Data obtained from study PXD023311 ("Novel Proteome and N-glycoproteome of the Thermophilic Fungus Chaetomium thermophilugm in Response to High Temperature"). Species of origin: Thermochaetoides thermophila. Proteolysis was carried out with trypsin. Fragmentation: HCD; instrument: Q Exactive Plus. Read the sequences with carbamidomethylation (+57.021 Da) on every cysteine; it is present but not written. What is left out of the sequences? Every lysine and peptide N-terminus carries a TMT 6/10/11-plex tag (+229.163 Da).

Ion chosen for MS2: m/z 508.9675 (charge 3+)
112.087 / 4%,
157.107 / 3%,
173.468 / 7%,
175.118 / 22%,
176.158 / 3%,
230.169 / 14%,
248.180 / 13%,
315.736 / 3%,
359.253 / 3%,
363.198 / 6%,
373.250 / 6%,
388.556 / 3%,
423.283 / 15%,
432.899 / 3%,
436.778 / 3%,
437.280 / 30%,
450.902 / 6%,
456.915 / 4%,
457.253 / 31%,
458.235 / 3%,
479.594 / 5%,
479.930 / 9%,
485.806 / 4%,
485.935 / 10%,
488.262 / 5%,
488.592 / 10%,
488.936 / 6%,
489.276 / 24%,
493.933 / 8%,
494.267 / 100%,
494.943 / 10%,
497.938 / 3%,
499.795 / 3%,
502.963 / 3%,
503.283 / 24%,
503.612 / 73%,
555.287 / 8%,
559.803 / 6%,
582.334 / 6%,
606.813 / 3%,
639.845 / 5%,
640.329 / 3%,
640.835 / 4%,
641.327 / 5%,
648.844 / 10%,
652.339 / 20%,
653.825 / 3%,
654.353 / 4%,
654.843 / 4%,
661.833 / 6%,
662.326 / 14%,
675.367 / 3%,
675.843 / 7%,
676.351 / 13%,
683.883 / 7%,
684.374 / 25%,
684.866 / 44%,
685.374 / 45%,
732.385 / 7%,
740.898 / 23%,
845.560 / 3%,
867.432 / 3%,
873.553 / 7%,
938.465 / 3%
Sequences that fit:
1. KASQPPPGER [99%]
Molecular formula: C61[13C]8H115N17[15N]2O19
Calculated monoisotopic mass: 1523.8826 Da
Share of listed intensity explained: 17%
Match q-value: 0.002
From protein: Nucleoporin NIC96 (NIC96, G0S024)
Position in protein: 333-342
Measured neutral mass: 1523.881 Da
Residues whose order the peaks leave open: P7-E9
Fragment assignments:
112.087  immonium R-NH3
157.107  y1-H2O
175.118  y1
230.169  tag ion
373.250  b3(2+)
437.280  b4(2+)
458.235  y4
485.806  b5(2+)
502.963  p-H2O(3+)
555.287  y5
652.339  y6
845.560  a4
867.432  y8
873.553  b4
938.465  y9